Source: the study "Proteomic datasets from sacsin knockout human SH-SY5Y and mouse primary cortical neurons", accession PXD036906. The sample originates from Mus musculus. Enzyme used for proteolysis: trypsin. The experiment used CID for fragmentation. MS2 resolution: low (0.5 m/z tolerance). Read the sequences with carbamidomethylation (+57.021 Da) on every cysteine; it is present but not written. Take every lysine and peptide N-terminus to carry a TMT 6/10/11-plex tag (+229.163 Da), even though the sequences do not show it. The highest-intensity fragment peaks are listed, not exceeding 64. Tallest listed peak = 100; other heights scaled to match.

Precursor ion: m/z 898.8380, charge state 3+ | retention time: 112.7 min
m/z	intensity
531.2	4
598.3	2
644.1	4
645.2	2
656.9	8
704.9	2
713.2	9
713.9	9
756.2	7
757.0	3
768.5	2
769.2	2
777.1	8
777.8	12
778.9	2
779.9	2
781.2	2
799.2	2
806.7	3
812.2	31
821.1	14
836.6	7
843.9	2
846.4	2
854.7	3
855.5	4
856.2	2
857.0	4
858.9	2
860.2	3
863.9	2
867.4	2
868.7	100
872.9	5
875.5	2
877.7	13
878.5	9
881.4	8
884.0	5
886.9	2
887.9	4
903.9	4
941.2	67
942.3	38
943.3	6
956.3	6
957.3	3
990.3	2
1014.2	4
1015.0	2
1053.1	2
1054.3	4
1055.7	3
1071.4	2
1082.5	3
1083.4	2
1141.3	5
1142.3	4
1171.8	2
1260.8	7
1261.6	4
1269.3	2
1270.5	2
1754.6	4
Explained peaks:
| m/z | ion |
|---|---|
| 531.2 | y4 |
| 644.1 | y5 |
| 941.2 | y8 |
| 1054.3 | y9 |
| 1141.3 | y10 |
| 1269.3 | y11 |
| 956.3 | b7 |
| 656.9 | b11(2+) |
| 713.2 | b12(2+) |
| 777.8 | b13(2+) |
| 821.1 | b14(2+) |
| 877.7 | b15(2+) |
| 1082.5 | b19(2+) |
| 868.7 | b15-H2O(2+) |
| 942.3 | y8 M+1 |
| 957.3 | b7 M+1 |
| 1142.3 | y10 M+1 |
| 1270.5 | y11 M+1 |
First choice: ALQTLSLGGNQLQSIPAEIENLR
Assignment confidence: fairly high
Mods: only the fixed ones
Theoretical neutral mass: 2693.4915 Da
Backbone bonds with an ion: 8 of 22
Source protein: Leucine-rich repeat-containing protein 58 (Lrrc58, Q3UGP9)
Position in protein: 139-161
Order not fixed by the main ion series: A1-L7, G8-Q11, P16-E18, E20-R23